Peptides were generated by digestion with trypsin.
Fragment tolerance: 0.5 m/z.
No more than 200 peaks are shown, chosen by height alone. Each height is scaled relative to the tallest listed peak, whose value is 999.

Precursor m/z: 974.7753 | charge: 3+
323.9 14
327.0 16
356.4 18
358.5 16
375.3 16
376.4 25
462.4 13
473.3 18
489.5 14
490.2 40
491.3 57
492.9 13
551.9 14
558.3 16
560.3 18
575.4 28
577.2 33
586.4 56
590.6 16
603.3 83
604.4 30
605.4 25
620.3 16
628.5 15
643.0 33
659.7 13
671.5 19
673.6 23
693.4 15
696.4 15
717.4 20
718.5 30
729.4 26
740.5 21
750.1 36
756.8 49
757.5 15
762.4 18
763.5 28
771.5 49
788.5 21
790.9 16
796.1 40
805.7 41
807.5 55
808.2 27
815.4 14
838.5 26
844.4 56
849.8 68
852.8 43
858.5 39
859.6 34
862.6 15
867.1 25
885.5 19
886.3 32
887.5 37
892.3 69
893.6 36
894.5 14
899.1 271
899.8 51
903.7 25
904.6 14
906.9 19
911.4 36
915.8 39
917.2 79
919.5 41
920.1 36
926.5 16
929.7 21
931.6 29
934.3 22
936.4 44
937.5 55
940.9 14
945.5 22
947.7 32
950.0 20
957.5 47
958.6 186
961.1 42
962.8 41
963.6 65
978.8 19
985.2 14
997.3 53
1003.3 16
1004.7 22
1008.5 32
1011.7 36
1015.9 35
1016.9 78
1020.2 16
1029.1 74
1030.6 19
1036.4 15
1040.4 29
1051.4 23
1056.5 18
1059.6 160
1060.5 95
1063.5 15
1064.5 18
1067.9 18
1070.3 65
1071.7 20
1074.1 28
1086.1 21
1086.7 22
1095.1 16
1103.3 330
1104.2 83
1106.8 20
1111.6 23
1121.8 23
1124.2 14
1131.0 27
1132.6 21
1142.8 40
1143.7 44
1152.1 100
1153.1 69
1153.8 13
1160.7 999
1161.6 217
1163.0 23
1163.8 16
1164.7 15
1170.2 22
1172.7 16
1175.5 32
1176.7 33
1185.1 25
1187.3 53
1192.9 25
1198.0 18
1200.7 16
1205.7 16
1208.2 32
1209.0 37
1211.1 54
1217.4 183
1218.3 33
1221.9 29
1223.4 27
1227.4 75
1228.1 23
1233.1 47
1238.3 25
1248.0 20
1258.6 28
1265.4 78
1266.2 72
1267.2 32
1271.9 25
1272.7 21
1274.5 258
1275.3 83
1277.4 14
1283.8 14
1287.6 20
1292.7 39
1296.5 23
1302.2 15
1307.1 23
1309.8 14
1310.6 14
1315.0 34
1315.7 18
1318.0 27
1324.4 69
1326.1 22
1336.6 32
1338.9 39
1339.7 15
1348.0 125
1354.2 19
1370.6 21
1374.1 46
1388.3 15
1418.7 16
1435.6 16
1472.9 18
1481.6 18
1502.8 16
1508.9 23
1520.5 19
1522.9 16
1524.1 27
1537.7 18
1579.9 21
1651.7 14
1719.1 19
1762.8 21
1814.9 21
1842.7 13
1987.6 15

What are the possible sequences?
DLFNIDSSDSNTDLTNWNVSHVGDTR (almost certain)

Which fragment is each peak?
y21^2+ (1160.7) | y20^2+ (1103.3) | y24^3+ (899.1) | y23^2+ (1274.5) | y17^2+ (958.6) | y22^2+ (1217.4) | y19^2+ (1059.6) | y24^2+ (1348.0) | b5 (603.3) | b8 (892.3) | y14^2+ (807.5) | y7 (771.5) | b4 (490.2) | y13^2+ (750.1) | y18^2+ (1015.9) | b5 13C (604.4)

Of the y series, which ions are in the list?
y7, y13, y14, y17, y18, y19, y20, y21, y22, y23 and y24.

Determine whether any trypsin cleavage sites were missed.
Zero.

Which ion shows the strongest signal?
The peak at m/z 1160.7 comes from y21^2+, that is, the last 21 residues (DSSDSNTDLTNWNVSHVGDTR), charge 2+.